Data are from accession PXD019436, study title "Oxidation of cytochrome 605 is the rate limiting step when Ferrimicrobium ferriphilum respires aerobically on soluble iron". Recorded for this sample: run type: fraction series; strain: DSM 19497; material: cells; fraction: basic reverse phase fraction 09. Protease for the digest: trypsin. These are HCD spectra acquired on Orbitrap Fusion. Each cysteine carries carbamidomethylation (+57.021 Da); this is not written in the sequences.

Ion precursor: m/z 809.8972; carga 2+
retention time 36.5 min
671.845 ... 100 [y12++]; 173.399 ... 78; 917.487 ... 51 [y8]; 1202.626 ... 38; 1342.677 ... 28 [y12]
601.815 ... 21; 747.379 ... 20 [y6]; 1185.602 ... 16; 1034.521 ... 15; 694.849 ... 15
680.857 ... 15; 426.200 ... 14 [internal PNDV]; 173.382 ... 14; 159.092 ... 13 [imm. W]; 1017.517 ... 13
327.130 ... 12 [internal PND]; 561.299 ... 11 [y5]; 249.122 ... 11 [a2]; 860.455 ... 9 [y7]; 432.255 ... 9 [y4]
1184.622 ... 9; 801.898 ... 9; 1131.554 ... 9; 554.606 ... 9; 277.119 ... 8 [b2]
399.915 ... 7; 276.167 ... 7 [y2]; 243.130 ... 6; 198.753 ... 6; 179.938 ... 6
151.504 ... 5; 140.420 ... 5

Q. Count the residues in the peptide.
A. Peptide length = 14 residues.

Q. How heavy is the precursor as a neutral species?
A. M = (m/z − 1.00728) × 2 = 1617.780 Da.

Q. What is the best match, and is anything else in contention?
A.
#1 FEPNDVGLWEGVTR - 99%

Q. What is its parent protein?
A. Phage tail sheath protein (FEAC_28460, A0A0D8FR14), residues 438 to 451.

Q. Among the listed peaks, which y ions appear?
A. y2, y4, y5, y6, y7, y8 and y12.

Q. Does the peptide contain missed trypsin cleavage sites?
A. No missed sites.